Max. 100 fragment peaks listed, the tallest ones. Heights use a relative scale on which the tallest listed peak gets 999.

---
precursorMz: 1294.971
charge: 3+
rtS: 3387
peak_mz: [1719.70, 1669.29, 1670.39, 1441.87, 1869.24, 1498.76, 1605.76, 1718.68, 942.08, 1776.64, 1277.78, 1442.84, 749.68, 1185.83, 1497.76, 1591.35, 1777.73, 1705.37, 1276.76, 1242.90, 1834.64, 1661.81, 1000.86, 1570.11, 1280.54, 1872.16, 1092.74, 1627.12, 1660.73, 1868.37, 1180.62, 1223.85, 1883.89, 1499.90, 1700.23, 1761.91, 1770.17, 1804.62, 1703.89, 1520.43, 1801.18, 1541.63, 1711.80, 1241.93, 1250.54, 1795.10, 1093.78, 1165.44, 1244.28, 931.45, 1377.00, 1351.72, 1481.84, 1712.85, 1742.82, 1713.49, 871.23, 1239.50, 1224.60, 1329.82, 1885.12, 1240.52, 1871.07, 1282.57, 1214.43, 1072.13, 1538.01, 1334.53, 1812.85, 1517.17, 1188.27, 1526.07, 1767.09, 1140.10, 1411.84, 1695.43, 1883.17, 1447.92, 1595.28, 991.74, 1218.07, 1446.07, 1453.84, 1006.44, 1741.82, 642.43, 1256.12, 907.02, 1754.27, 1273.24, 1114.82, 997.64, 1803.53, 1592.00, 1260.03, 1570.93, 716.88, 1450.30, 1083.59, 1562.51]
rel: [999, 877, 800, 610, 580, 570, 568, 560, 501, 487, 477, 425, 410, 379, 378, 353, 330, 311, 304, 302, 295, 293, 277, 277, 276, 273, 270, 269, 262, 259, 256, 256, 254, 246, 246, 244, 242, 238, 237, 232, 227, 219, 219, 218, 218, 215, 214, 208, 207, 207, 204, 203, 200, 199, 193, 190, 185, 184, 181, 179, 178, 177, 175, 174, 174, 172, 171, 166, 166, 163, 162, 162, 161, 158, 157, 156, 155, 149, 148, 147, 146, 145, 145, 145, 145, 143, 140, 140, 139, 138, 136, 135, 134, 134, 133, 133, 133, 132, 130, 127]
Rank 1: SQ[+0.9840]LMGIITRLQSLQETAEAANEPMQRYFEVNGEK, probability 40%; SQLMGIITRLQSLQETAEAANEPMQ[+0.9840]RYFEVNGEK, probability 25%; SQLMGIITRLQSLQETAEAANEPMQRYFEVN[+0.9840]GEK, probability 15%
The peaks do not settle the modification site.
Interpreted peaks under the best match: 749.68 is y12++ | 942.08 is y16++ | 1006.44 is y17++ | 1072.13 is b20++ | 1092.74 is y19++ | 1114.82 is b10 | 1277.78 is y22++ | 1329.82 is b12 | 1441.87 is y25++ | 1497.76 is y12 | 1627.12 is y28++ | 1669.29 is b29++ | 1711.80 is y30++ | 1718.68 is b30++ | 1801.18 is b16 | 1804.62 is b32++ | 1869.24 is b33++ | 1872.16 is b17

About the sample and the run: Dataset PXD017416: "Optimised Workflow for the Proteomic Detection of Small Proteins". The biological material was derived from Bacillus subtilis subsp. subtilis str. 168. The sample: strain: 168 trp+; material: cells (intracellular proteins); extract: Lys-C digest; method: LTQ Orbitrap Elite, CID. Ions fragmented via CID. MS2 resolution: low (0.5 m/z tolerance).